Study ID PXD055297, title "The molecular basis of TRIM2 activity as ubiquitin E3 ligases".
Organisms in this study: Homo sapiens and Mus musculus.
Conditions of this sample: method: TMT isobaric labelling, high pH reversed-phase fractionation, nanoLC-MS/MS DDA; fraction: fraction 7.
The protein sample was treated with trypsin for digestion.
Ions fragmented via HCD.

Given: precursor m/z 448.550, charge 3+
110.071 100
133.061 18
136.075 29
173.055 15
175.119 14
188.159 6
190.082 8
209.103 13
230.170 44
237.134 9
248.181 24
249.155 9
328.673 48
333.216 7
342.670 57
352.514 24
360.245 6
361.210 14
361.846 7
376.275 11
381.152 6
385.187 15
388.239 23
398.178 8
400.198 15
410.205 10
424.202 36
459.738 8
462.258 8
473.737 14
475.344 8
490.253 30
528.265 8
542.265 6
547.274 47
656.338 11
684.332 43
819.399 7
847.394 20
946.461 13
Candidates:
  [TMT6plex]-MEGHYVHAGN [99%]
Stretches of unproven order: none
Labelled peaks:
110.071  H immonium
342.670  b4^2
547.274  b3
230.170  cleaved tag
684.332  b4
424.202  b5^2
490.253  b2
136.075  Y immonium
847.394  b5
133.061  y1
173.055  y2-17
400.198  internal HYV
473.737  b6^2
361.210  b1
946.461  b6
209.103  internal HA
656.338  a4
237.134  internal VH
190.082  y2
398.178  y4
462.258  a2
819.399  a5
333.216  a1
381.152  y4-17
542.265  b7^2